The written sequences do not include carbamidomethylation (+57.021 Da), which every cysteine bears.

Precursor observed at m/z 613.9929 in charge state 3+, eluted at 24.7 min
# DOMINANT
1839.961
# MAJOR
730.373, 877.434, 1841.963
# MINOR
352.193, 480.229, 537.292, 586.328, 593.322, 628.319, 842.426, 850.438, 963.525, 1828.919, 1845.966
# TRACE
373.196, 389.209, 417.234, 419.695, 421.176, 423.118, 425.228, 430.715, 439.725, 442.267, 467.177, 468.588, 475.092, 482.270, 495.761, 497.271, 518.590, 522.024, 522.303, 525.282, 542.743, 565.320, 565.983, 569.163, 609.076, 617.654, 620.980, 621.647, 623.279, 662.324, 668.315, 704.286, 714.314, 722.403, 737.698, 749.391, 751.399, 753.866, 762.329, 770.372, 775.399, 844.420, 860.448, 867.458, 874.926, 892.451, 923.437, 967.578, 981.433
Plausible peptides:
1. RGHEIHFITYSQPVR (prob. 99%)
Modified residues: none; Chemical formula: C83H126N26O22; Calculated monoisotopic mass: 1838.9540 Da; Precursor mass error: +1.6 ppm; Matched intensity: 56%; Bonds covered: 8 of 14; Residues whose order the peaks leave open: G2-E4, S11-R15
What each peak is: b7-NH3++ 430.72; b4+ 480.23; y8++ 482.27; b8++ 495.76; b9-H2O++ 537.29; a5+ 565.32; y5+ 586.33; b5+ 593.32; b11-H2O++ 662.32; b6+ 730.37; y6+ 749.39; y14++ 842.43; y7+ 850.44; b7+ 877.43; y8+ 963.53; prec+ 1839.96

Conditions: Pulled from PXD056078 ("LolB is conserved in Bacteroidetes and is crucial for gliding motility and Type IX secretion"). The sample originates from Flavobacterium johnsoniae. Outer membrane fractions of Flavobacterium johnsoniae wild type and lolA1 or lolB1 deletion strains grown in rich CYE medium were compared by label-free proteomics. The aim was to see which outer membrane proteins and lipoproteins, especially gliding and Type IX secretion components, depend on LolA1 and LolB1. Peptides were generated by digestion with trypsin. Tandem mass spectra were obtained on timsTOF Pro.